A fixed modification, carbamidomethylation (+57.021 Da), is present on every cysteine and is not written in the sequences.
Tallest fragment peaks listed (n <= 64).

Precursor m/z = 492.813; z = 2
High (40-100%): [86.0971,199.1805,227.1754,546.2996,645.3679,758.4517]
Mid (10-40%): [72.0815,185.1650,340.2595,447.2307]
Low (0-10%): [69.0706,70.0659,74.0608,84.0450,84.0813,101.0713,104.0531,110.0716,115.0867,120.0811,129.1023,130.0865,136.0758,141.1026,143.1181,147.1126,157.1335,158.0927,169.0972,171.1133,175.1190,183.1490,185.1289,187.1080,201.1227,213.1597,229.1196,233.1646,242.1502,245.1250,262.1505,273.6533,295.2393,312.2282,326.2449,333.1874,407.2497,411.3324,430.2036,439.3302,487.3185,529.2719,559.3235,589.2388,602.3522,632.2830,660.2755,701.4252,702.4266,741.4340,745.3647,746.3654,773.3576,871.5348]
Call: LLLVVNASR
Confidence in the match: 0.99
Molecular formula: C44H81N13O12
Cleavages seen: 8 of 8
Ion assignments:
175.1190  y1 +R
262.1505  y2 +S
333.1874  y3 +A
447.2307  y4 +N
546.2996  y5 +V
273.6533  y5^2+
645.3679  y6 +V
758.4517  y7 +L
871.5348  y8 +L
227.1754  b2 +LL
340.2595  b3 +L
439.3302  b4 +V
158.0927  y1-NH3
245.1250  y2-NH3
430.2036  y4-NH3
529.2719  y5-NH3
199.1805  a2
411.3324  a4
185.1650  int(LV-CO)
213.1597  int(LV)
312.2282  int(LVV)
326.2449  int(LLV)
72.0815  V immonium
86.0971  L/I immonium

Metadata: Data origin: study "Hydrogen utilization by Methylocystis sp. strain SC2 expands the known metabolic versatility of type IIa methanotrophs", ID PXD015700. Biological source: Methylocystis hydrogenophila. Experimental condition: strain: SC2; material: cells. Proteins were digested with trypsin. What were the spectra measured on? Q Exactive.